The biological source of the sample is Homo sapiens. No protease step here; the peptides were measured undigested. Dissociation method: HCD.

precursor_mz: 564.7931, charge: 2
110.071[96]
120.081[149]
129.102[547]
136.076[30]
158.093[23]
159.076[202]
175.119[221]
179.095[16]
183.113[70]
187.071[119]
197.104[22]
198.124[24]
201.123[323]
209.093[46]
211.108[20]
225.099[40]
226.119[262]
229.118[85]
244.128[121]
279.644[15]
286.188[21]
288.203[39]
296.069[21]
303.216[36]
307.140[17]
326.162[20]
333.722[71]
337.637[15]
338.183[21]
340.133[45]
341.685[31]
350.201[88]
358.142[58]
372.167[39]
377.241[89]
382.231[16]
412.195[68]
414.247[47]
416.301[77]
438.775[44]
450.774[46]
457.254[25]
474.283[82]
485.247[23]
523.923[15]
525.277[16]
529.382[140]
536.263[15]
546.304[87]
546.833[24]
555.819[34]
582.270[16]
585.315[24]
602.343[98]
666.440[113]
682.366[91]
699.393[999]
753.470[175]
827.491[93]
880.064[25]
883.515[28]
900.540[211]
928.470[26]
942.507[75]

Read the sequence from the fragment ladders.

Precursor record: m/z 564.7931 | charge 2+ | neutral mass 1127.572 Da.

y series read C-terminus first; origin at water plus a proton (19.018):
y1 175.119: +156.101 = R
y2 288.203: +113.084 = L/I
y3 474.283: +186.080 = W
y4 602.343: +128.060 = Q
y5 699.393: +97.050 = P
y6 827.491: +128.098 = K
y7 942.507: +115.016 = D
Step from the last y ion to MH+: 186.07 = maybe W, or A + D, or E + G; order not shown

Putting the steps together: (186.07 Da)DKPQWLR. This is not a full sequence. Mass does not tell L from I, so L stands for either.

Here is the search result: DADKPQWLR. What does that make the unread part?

186.07 = DA (calculated 186.064)
The peptide's calculated mass is 1127.572 Da.

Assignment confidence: 99%
Assigned peaks: {"175.119": "y1+", "288.203": "y2+", "474.283": "y3+", "602.343": "y4+", "699.393": "y5+", "350.201": "y5++", "827.491": "y6+", "414.247": "y6++", "942.507": "y7+", "187.071": "b2+", "158.093": "y1-NH3+", "457.254": "y3-NH3+", "585.315": "y4-NH3+", "682.366": "y5-NH3+", "341.685": "y5-NH3++", "412.195": "b7-H2O++", "159.076": "a2+", "198.124": "int. PQ-CO", "226.119": "int. PQ", "244.128": "int. DK"}